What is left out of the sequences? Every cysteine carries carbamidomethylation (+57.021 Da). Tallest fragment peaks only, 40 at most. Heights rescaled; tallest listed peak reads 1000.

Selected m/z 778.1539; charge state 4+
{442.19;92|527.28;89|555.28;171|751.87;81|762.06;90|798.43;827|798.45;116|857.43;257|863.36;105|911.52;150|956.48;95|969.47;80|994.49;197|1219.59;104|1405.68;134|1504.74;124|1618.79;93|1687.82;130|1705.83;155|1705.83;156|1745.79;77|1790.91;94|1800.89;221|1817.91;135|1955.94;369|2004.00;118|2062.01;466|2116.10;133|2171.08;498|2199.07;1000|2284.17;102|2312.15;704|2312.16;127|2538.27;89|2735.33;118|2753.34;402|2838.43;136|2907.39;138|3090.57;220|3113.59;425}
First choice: NRNPFIDHPQWVNSIWGHIPETNIPK [probable]
Mods: none | Error: +5.9 ppm | Cleavages seen: 11 of 25 | Organism: Chryseobacterium nematophagum | Residues whose order the peaks leave open: N1-D7, P9-Q10, I15-G17, P20-N23, I24-K26
Peak identities: {"b18": 2199.07, "y7": 798.43, "b19": 2312.15, "a18": 2171.08, "b17": 2062.01, "b23": 2753.34, "b7": 857.43, "b15-H2O": 1800.89, "b8": 994.49, "PETNI internal": 555.28, "b14": 1705.83, "y8": 911.52, "b11": 1405.68, "y18": 2116.10, "b14-H2O": 1687.82, "b12": 1504.74, "b23-H2O": 2735.33, "b10": 1219.59, "a19": 2284.17, "b13": 1618.79, "PETN internal": 442.19}

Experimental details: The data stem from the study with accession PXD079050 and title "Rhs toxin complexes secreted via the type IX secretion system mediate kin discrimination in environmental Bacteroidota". Sample source (organism): Chryseobacterium nematophagum. Sample conditions: material: culture supernatant (secreted proteins); genotype: wild type; time: overnight culture; extract: TCA precipitation. Cleavage enzyme: trypsin. Acquisition instrument: timsTOF HT.